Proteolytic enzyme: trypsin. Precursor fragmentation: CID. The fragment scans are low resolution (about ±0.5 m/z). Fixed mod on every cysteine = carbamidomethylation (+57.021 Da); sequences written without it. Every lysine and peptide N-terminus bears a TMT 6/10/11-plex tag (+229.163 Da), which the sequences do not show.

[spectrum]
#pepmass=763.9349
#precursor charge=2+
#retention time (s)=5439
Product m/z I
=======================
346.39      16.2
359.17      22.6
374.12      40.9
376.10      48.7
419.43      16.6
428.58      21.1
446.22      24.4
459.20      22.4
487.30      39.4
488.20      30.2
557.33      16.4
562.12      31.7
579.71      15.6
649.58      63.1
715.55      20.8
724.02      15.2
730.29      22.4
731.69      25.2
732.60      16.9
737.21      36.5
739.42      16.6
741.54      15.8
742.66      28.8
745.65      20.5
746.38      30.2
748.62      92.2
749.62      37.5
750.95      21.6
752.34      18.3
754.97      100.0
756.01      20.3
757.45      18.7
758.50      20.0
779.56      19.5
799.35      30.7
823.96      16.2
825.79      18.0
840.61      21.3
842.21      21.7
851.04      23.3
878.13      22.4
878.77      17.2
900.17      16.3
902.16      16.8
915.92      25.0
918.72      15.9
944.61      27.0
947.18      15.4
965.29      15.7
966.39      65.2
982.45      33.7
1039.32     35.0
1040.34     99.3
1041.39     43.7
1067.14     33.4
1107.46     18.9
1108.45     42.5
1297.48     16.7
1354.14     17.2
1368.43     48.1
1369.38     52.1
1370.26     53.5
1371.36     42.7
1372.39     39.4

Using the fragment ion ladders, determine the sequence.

The precursor sits at m/z 763.9349 with charge 2+, so the neutral mass is 1525.855 Da.

Stepping through the y ions from the C-terminus, beginning from water plus a proton (19.018):
y1 376.10: +357.08 = K(+229.16)
y2 562.12: +186.02 = W
y3 649.58: +87.46 = S
y4 748.62: +99.04 = V
y6 982.45: +233.83 = a gap (could be A + Y, or F + S, or H + P, or M(+15.99) + S, in either order)
Last y -> MH+ (whole peptide): 544.41 = a gap (could be E + W, after taking off the terminal +229.16, in either order)

b series | from N-terminus | start H+ (1.007):
b1 359.17: +358.16 = E with the terminal +229.16
b2 446.22: +87.05 = S
b ion 965.29: +519.07 = an unread stretch
Going from the last b ion to the whole peptide (MH+ minus water): 543.56 = a gap (could be K(+229.16) + W, in either order)

Given the precursor mass, the b ion at 446.22 and the y ion at 982.45 break bonds that are 99.20 apart: V

The steps fix ESV{233.83}VSWK, where a mass stands for residues that they leave open.

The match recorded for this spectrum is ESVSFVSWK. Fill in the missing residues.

233.83 = SF (calculated 234.100)
Its calculated mass is 1525.855 Da, and the precursor gives 1525.855.

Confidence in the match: 0.99
Peaks accounted for: precursor-H2O++ = 754.97, y(4)+ = 748.62, y(3)+ = 649.58, y(1)+ = 376.10, y(4)+ isotope = 749.62, y(6)+ = 982.45, y(2)+ = 562.12, b(2)+ = 446.22, b(1)+ = 359.17, y(4)-H2O+ = 730.29, b(7)+ = 965.29